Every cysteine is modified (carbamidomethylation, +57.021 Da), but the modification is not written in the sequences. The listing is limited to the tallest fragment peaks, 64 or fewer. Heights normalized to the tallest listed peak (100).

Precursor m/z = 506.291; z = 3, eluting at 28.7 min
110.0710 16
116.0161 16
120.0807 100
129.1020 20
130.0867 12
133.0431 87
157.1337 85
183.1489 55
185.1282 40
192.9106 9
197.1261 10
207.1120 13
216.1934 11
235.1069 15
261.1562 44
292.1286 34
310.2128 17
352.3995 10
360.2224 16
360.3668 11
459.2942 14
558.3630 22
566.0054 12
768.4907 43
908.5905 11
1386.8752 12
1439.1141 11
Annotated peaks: 261.1562 y2 +NK | 360.2224 y3 +V | 459.2942 y4 +V | 558.3630 y5 +V | 768.4907 y7 +PI | 185.1282 b2 +AL | 129.1020 y1-H2O | 130.0867 y1-NH3 | 157.1337 a2 | 207.1120 int SF-CO | 235.1069 int SF | 292.1286 int SFG | 310.2128 int PIV | 120.0807 F immonium | 133.0431 C(cam) immonium
Putative peptide: ALSFGICPIVVVNK (0.90)
Mods: only the fixed ones | Molecular formula: C70H117N17O18S | Monoisotopic mass: 1515.8483 Da | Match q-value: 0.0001 | Organism: Helicobacter pylori | Measured neutral mass: 1515.851 Da

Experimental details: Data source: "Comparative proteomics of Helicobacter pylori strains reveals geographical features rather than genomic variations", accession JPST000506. The study profiles the whole proteomes of 7 Helicobacter pylori strains by LC-MS/MS. It searches the data against a non-redundant tryptic peptide database built from 52 sequenced H. pylori genomes, so that strains without a sequenced genome can also be analysed. Strains are clustered by proteome profile and compared with genome-based clustering, and phosphorylation sites are identified. Recorded for this sample: organism: Helicobacter pylori. Proteins were subjected to digestion with trypsin.